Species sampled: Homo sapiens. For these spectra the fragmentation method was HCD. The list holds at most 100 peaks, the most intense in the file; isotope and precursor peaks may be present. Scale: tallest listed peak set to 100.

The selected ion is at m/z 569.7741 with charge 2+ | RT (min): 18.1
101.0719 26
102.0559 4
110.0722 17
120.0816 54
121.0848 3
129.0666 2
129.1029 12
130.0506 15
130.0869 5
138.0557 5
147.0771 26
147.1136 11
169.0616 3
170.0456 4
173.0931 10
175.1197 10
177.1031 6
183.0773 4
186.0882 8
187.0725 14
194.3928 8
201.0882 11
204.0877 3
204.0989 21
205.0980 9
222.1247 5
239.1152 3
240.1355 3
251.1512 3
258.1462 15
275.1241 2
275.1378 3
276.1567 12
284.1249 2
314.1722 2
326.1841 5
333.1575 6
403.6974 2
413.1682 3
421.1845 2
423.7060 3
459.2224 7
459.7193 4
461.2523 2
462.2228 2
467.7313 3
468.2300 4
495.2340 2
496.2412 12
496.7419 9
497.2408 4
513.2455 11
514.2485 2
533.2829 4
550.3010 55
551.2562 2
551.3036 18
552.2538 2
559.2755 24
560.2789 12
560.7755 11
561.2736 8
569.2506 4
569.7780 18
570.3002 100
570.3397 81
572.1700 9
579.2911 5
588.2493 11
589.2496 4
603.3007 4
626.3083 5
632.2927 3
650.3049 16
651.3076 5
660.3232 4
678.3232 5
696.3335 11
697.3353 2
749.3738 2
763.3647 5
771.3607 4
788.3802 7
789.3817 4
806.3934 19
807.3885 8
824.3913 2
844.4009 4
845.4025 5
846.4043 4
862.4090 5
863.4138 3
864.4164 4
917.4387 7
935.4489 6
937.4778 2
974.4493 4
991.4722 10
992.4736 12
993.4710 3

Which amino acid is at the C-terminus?
It is glutamine (Q).

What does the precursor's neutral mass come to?
1137.534 Da, found by subtracting 1.00728 from the m/z and multiplying the difference by 2.

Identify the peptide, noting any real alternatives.
FGQGVHHTAGQ
Estimated confidence: 99%

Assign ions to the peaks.
101.07 -> immonium Q, 110.07 -> immonium H, 120.08 -> immonium F, 121.08 -> immonium F+i, 129.07 -> y1-H2O, 130.05 -> y1-NH3, 147.08 -> y1, 173.09 -> TA internal, 177.10 -> a2, 186.09 -> y2-H2O, 187.07 -> y2-NH3, 204.10 -> y2, 205.10 -> b2, 239.12 -> HT internal, 275.12 -> HH internal, 275.14 -> y3, 333.16 -> b3, 403.70 -> y8²⁺, 423.71 -> b8-H2O²⁺, 459.22 -> b9-H2O²⁺, 467.73 -> y9²⁺, 468.23 -> b9²⁺, 495.23 -> y5-H2O, 496.24 -> y10²⁺, 496.74 -> y10²⁺+i, 497.24 -> y10²⁺+2i, 513.25 -> y5, 514.25 -> y5+i, 569.78 -> precursor²⁺, 626.31 -> b6, 632.29 -> y6-H2O, 650.30 -> y6, 651.31 -> y6+i, 749.37 -> y7, 763.36 -> b7, 788.38 -> y8-H2O, 789.38 -> y8-H2O+i, 806.39 -> y8, 864.42 -> b8, 917.44 -> b9-H2O, 935.45 -> b9, 991.47 -> y10, 992.47 -> b10, 993.47 -> b10+i